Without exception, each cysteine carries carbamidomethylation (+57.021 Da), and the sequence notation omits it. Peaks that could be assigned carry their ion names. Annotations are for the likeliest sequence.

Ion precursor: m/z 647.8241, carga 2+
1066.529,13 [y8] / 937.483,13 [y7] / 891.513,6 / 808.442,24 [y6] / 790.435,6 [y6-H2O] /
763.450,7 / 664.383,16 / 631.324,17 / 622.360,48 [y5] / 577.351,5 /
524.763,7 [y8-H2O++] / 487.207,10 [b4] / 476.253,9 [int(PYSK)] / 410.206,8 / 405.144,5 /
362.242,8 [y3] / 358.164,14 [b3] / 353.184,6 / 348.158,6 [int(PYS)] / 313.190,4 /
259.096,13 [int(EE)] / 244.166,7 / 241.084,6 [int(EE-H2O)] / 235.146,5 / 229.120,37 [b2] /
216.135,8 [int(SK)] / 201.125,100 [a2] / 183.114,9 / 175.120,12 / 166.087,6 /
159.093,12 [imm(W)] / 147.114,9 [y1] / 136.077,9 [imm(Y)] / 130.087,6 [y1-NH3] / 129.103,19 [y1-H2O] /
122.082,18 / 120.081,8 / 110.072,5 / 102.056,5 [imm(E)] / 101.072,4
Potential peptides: {"DLEEWPYSKK": "99%"}
PTMs: none
Elemental formula: C60H87N13O19
Calculated mass: 1293.6241 Da
Matched intensity: 72%
Cleavages seen: 6 of 9
Residues whose order the peaks leave open: D1-L2, P6-Y7, S8-K9

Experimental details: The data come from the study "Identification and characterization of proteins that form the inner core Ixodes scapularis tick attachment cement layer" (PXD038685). Species in the dataset: Ixodes scapularis and Oryctolagus cuniculus. Peptides were generated by digestion with trypsin. Instrument for these spectra: Q Exactive HF.